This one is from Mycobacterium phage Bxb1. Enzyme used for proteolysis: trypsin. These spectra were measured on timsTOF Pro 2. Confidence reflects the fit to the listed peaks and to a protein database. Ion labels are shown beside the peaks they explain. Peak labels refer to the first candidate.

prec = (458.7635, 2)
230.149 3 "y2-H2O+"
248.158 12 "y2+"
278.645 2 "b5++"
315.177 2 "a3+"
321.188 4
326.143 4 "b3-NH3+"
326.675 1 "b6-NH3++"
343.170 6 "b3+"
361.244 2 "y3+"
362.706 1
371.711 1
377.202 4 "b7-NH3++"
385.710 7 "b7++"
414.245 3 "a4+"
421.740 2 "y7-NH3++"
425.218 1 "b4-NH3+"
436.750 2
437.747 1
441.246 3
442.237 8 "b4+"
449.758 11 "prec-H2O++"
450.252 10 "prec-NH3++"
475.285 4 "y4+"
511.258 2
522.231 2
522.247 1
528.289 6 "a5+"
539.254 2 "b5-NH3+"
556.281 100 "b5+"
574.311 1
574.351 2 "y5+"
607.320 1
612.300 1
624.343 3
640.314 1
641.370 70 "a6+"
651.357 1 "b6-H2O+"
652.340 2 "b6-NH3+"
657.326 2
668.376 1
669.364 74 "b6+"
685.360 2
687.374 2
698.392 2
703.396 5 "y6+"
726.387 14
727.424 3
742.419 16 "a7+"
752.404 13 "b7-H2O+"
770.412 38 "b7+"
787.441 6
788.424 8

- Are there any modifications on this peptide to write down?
  None.

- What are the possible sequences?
  - GREVNITK, near certain, 99%

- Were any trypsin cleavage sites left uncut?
  1: after R2.

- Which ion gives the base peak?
  The peak at m/z 556.281 belongs to b5+, i.e. the first 5 residues (GREVN), charge 1+.